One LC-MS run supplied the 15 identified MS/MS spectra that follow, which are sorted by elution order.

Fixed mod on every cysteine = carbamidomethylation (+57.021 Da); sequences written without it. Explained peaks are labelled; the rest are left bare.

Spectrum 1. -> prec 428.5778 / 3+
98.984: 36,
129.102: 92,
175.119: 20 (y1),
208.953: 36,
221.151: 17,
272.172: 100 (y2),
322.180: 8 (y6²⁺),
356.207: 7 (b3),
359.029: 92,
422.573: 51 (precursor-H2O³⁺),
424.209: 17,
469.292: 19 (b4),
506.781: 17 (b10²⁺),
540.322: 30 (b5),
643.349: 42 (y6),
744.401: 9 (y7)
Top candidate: ARQLATGGKEPR
ID confidence: 0.99
Other possibilities: none in contention
Monoisotopic mass: 1282.7106 Da; Backbone bonds with an ion: 6 of 11; Order not fixed by the main ion series: A1-Q3, G7-E10

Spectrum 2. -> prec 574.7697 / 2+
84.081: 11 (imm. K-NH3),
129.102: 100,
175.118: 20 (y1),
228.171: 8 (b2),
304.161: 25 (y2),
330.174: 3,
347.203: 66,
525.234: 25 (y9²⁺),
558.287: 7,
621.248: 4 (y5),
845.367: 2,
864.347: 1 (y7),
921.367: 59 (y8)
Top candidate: VKGGWSDDER
ID confidence: 0.99
Other possibilities: none in contention
Monoisotopic mass: 1147.5258 Da; Backbone bonds with an ion: 6 of 9; Order not fixed by the main ion series: G4-W5, S6-D8

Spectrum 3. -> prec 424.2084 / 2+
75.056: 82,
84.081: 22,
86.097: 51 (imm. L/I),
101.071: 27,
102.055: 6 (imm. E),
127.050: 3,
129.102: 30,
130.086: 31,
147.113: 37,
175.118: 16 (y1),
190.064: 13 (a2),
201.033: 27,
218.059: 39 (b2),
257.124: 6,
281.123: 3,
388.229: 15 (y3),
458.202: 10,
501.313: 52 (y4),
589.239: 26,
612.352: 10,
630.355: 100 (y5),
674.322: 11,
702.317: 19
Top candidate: GCELNVR
ID confidence: 0.98
Other possibilities: none in contention
Monoisotopic mass: 846.4018 Da; Backbone bonds with an ion: 4 of 6; Order not fixed by the main ion series: G1-C2, N5-V6

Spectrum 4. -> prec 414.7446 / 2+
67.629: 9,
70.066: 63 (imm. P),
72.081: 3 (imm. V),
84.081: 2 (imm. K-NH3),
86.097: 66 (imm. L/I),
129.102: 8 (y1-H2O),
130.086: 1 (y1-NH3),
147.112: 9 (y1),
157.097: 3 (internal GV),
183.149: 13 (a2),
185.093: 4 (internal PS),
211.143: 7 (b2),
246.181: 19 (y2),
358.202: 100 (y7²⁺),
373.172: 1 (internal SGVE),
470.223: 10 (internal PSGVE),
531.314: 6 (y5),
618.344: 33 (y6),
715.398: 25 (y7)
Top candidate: LPSGVEVK
ID confidence: 0.99
Other possibilities: none in contention
Monoisotopic mass: 827.4753 Da; Backbone bonds with an ion: 5 of 7; Order not fixed by the main ion series: G4-E6

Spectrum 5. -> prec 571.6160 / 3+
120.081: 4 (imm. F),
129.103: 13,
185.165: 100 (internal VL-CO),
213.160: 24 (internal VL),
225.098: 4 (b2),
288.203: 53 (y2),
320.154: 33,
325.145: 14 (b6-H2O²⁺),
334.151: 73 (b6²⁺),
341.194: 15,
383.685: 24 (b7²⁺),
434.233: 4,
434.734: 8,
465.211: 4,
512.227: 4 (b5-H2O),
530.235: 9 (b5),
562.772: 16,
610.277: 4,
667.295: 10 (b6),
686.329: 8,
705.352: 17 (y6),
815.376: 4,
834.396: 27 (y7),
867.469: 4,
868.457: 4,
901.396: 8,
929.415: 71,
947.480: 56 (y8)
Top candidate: HSFASHVLESSQDLR
ID confidence: 0.99
Other possibilities: none in contention
Monoisotopic mass: 1711.8278 Da; Backbone bonds with an ion: 7 of 14; Order not fixed by the main ion series: H1-S2, F3-S5, S10-D13, L14-R15

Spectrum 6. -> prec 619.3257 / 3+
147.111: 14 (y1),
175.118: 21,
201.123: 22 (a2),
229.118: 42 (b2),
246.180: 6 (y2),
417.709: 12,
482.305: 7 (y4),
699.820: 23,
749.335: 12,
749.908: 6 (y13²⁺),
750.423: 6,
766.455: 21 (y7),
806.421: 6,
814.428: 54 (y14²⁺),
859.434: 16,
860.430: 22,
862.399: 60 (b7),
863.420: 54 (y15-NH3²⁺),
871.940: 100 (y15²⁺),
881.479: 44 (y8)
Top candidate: IDEYRNALDNGLHVVK
ID confidence: 0.99
Other possibilities: none in contention
Monoisotopic mass: 1854.9588 Da; Backbone bonds with an ion: 9 of 15; Order not fixed by the main ion series: Y4-A7, N10-L12, H13-V14

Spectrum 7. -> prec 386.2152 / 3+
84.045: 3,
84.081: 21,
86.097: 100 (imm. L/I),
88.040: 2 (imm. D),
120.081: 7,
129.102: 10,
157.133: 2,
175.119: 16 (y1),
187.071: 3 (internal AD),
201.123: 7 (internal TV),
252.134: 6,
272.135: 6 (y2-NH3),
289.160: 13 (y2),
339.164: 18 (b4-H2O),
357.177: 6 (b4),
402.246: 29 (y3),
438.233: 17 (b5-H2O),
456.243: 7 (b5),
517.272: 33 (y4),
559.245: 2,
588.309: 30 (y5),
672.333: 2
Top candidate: SPATVLADLNR
ID confidence: 0.99
Other possibilities: none in contention
Monoisotopic mass: 1155.6248 Da; Backbone bonds with an ion: 7 of 10; Order not fixed by the main ion series: S1-T4

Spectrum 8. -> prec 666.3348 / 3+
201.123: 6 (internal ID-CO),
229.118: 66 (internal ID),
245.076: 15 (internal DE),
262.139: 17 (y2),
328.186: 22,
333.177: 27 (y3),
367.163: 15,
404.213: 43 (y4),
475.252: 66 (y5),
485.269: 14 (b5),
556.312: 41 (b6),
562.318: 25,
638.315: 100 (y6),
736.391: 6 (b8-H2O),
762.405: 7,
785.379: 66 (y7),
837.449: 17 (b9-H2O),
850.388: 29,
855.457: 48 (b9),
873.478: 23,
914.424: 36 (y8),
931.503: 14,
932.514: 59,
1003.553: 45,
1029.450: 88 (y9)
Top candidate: AGIDKAPTTLDEFYAAADK
ID confidence: 0.99
Other possibilities: none in contention
Monoisotopic mass: 1995.9789 Da; Backbone bonds with an ion: 11 of 18; Order not fixed by the main ion series: A1-K5, P7-T9, D18-K19

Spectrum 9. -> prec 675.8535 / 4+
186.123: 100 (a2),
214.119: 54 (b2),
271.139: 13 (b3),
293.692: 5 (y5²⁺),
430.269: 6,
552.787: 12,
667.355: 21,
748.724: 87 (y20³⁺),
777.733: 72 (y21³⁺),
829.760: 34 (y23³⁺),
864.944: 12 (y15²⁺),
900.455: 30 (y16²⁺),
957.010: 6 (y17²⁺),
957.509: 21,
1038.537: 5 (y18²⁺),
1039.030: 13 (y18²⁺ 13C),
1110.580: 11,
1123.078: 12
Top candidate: NVGVSPAYLAMIESGERQPDAAIRR
ID confidence: 0.90
Other possibilities: none in contention
Monoisotopic mass: 2699.3813 Da; Backbone bonds with an ion: 9 of 24; Order not fixed by the main ion series: N1-V2, P6-A7, M11-D20, A21-R25

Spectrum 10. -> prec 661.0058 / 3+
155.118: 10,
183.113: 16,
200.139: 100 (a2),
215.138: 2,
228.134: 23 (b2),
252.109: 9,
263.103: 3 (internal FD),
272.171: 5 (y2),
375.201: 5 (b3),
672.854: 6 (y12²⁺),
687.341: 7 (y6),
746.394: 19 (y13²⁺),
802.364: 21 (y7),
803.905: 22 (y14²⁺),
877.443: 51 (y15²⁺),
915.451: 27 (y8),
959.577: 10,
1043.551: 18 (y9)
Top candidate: NLFDFTSLKIDENATPR
ID confidence: 0.99
Other possibilities: none in contention
Monoisotopic mass: 1979.9953 Da; Backbone bonds with an ion: 9 of 16; Order not fixed by the main ion series: N1-L2, T6-L8, E12-T15, P16-R17

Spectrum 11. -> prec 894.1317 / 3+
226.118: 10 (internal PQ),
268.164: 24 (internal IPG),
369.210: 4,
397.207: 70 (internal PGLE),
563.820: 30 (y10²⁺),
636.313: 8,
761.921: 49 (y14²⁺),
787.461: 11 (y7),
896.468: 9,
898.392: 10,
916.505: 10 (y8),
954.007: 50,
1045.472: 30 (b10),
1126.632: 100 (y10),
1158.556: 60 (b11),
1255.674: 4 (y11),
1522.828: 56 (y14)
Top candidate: FDPQGPAGQFIPGLEPLEGEIVIEK
ID confidence: 0.90
Other possibilities: none in contention
Monoisotopic mass: 2679.3796 Da; Backbone bonds with an ion: 6 of 24; Order not fixed by the main ion series: F1-F10, P12-L14, P16-L17, G19-K25

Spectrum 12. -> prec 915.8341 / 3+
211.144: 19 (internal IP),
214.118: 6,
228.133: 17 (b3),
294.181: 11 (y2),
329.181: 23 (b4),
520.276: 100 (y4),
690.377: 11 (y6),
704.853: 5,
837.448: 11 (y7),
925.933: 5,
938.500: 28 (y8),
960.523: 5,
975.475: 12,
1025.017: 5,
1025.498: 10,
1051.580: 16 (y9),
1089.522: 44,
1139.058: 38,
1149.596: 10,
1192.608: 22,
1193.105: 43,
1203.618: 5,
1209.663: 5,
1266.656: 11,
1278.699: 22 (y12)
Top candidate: AGVTPVVFDKNPEIGGLLTFGIPEFK
ID confidence: 0.90
Other possibilities: none in contention
Monoisotopic mass: 2744.4789 Da; Backbone bonds with an ion: 9 of 25; Order not fixed by the main ion series: A1-V3, P5-I14, G15-L17, G21-I22, P23-E24, F25-K26

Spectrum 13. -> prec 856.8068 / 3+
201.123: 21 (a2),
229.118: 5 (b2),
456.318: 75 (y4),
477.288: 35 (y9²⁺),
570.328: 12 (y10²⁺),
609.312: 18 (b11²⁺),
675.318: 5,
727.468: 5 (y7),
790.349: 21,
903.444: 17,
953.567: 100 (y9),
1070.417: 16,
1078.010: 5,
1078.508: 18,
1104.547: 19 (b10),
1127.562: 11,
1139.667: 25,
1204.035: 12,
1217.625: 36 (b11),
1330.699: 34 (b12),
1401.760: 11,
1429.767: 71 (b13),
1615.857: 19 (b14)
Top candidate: DLSFSSRPVDLLVWPETAVPVLK
ID confidence: 0.90
Other possibilities: none in contention
Monoisotopic mass: 2567.3999 Da; Backbone bonds with an ion: 8 of 22; Order not fixed by the main ion series: D1-L2, S3-D10, P15-E16, T17-V19, P20-K23

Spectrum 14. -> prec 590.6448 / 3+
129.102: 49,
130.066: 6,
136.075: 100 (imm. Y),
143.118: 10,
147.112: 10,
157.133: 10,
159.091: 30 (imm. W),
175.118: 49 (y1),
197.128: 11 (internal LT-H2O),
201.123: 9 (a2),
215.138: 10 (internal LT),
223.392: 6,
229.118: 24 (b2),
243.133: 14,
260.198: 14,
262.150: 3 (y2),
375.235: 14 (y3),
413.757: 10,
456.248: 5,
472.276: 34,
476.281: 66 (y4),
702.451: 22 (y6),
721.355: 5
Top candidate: IDYAWTGNFLLTLSR
ID confidence: 0.90
Other possibilities: none in contention
Monoisotopic mass: 1768.9148 Da; Backbone bonds with an ion: 6 of 14; Order not fixed by the main ion series: I1-D2, Y3-F9

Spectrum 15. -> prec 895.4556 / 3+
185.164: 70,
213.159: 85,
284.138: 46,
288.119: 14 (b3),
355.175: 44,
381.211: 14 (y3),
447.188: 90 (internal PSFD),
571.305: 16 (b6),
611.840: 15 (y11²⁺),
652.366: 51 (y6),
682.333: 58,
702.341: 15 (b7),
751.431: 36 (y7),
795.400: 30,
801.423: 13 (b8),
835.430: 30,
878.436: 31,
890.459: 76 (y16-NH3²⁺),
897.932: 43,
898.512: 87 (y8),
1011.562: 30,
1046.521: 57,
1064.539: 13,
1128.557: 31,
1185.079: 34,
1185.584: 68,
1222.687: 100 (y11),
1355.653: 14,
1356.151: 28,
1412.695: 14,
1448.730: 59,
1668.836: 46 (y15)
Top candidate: TGEVLAMVSQPSFDPNLFVTGISFK
ID confidence: 0.90
Other possibilities: none in contention
Monoisotopic mass: 2683.3567 Da; Backbone bonds with an ion: 10 of 24; Order not fixed by the main ion series: T1-E3, V4-A6, S9-Q10, P11-D14, P15-L17, T20-I22, S23-K25

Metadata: The sample material stems from Pseudomonas putida KT2440. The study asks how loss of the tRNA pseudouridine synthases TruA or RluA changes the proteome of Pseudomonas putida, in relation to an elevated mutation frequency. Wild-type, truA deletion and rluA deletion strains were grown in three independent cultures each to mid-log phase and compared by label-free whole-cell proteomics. Sample conditions: strain: PaW85 (KT2440 isogenic); material: whole cells; genotype: wild type; medium: M9 glucose + casamino acids; time: mid-log phase. Proteolysis was carried out with trypsin. Mass spectrometer: LTQ Orbitrap XL.